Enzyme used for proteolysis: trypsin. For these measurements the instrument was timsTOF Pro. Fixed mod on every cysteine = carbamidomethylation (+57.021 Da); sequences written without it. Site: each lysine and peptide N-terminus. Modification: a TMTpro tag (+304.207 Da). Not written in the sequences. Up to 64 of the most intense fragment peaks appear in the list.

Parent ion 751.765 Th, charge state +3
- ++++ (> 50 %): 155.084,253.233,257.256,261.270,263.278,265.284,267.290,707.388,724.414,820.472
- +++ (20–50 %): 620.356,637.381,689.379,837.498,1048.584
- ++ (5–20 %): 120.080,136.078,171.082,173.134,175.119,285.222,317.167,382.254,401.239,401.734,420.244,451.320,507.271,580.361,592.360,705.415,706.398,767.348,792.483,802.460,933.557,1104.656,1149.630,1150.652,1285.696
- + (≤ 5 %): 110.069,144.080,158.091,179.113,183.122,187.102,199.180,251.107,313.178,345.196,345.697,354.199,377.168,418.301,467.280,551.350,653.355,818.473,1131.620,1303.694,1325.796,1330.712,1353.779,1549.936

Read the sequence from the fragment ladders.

The precursor ion (m/z 751.765, charge 3+) has a neutral mass of 2252.273 Da.

y ions, from the C-terminus, starting at water plus a proton (19.018):
y1 451.320: +432.302 = K(+304.21)
y2 580.361: +129.041 = E
y3 637.381: +57.020 = G
y4 724.414: +87.033 = S
y5 837.498: +113.084 = L/I
y? 1104.656: +267.158 = a gap that this step does not resolve
End of the y ladder to MH+: 1148.62 = a gap that this step does not resolve

b series from the N-terminal end, starting value H+ (1.007):
b1 420.244: +419.237 = D with the terminal +304.21
b2 507.271: +87.027 = S
b3 620.356: +113.085 = L/I
b4 707.388: +87.032 = S
b5 820.472: +113.084 = L/I
b6 933.557: +113.085 = L/I
b7 1048.584: +115.027 = D
b8 1149.630: +101.046 = T
b10 1303.694: +154.064 = possibly G + P (order not shown)

Joining the ladders at b 1303.694 and y 837.498: 113.10 = L/I

Together the steps give DSLSLLDT<gap 154.064>LLSGEK, with each open stretch written as its mass. Read L as L or I.

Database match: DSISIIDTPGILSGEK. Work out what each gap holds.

154.064 Da is PG, whose residues add up to 154.074.
Calculated mass 2252.276 Da; observed 2252.273 Da.

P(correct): 0.99
Interpreted peaks: y4-NH3^2 354.199 | internal SISI 401.239 | b1 420.244 | y1 451.320 | y6-NH3^2 467.280 | b2 507.271 | y2 580.361 | a3 592.360 | b3 620.356 | y3 637.381 | b4-H2O 689.379 | y4-H2O 706.398 | b4 707.388 | y4 724.414 | b5-H2O 802.460 | b5 820.472 | y5 837.498 | b6 933.557 | b7 1048.584 | y8 1104.656 | b8-H2O 1131.620 | b8 1149.630 | b10-H2O 1285.696 | b10 1303.694